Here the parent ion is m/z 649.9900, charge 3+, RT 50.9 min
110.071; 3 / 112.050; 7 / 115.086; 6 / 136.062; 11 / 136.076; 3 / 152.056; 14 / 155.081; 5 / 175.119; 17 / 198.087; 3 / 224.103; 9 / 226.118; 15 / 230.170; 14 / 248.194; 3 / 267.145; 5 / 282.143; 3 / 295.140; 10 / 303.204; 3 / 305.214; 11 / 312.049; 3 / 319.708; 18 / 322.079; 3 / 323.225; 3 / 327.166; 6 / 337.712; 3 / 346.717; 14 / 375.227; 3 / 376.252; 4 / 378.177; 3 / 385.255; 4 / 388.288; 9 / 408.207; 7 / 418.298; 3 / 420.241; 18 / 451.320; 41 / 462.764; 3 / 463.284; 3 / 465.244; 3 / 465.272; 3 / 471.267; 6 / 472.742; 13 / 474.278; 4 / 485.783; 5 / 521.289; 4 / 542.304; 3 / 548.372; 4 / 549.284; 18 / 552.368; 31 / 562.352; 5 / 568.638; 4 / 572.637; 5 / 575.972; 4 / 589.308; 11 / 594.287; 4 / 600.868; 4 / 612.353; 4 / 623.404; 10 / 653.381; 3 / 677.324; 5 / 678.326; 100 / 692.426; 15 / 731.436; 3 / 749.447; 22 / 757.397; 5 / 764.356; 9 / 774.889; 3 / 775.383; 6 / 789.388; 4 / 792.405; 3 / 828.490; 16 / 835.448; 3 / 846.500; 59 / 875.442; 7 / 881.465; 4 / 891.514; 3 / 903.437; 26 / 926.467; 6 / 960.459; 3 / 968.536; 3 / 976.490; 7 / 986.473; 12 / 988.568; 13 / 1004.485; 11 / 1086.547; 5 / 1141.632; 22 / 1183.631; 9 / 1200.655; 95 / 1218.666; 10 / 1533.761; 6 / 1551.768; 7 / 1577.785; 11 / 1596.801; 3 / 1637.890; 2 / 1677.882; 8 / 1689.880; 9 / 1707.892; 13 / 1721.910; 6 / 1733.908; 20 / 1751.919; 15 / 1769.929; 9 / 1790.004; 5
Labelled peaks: 451.320: y1+ +K[+304.2071]; 552.368: y2+ +T; 623.404: y3+ +A; 472.742: y6++ +PGS[+79.9663]; 420.241: b1+ +[+304.2071]-D; 549.284: b2+ +E; 678.326: b3+ +E; 775.383: b4+ +P; 903.437: b5+ +Q; 1004.485: b6+ +T; 303.204: y3-H2O++; 692.426: y4-H3PO4+; 346.717: y4-H3PO4++; 749.447: y5-H3PO4+; 375.227: y5-H3PO4++; 846.500: y6-H3PO4+; 926.467: y6-H2O+; 474.278: y7-H3PO4++; 986.473: b6-H2O+; 521.289: a2+; 875.442: a5+; 976.490: a6+; 322.079: PGS[+79.9663] internal; 327.166: PQT internal; 305.214: intact tag
Possible sequences: {"[+304.2071]-DEEPQTPGS[+79.9663]ATK[+304.2071]": "99%"}
Elemental formula: C67[13C]14H133N16[15N]4O32P | Calculated monoisotopic mass: 1946.9483 Da | Matched intensity: 43% | Cleavages seen: 9 of 11 | Protein's organism: Mus musculus

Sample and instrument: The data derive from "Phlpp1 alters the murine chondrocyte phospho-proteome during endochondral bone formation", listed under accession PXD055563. In terms of species, the sample is from Mus musculus. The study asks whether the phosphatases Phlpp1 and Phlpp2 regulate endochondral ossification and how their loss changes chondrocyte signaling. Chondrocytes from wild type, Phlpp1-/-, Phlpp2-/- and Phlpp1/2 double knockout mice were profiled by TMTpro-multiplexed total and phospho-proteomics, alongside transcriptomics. The enzyme used for digestion was trypsin. Acquisition instrument: Orbitrap Fusion Lumos.